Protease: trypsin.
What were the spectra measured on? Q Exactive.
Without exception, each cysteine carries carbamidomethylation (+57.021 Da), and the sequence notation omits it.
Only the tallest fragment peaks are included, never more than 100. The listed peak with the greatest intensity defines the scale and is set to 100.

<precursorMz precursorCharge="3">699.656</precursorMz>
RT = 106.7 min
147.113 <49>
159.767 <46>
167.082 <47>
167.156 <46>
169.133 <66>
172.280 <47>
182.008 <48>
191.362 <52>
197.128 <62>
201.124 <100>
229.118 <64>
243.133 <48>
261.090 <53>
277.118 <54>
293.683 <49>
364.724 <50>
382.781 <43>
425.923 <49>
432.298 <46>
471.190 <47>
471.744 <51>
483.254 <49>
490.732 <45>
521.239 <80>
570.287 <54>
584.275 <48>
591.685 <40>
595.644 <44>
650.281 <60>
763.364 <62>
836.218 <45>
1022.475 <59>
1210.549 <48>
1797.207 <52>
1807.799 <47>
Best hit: EMIDLEAQFEQLENEMK
Conf.: 0.90
Modifications: none | Elemental formula: C89H141N21O33S2 | Monoisotopic mass: 2095.9442 Da | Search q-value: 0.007 | Observed mass: 2095.946 Da | Residues the ladder does not order: E1-M2, I3-Q8, F9-Q11, N14-M16
Matched peaks: 147.113 (y1), 261.090 (b2), 471.190 (b4-H2O), 521.239 (y4), 584.275 (y9 2+), 650.281 (y5), 763.364 (y6)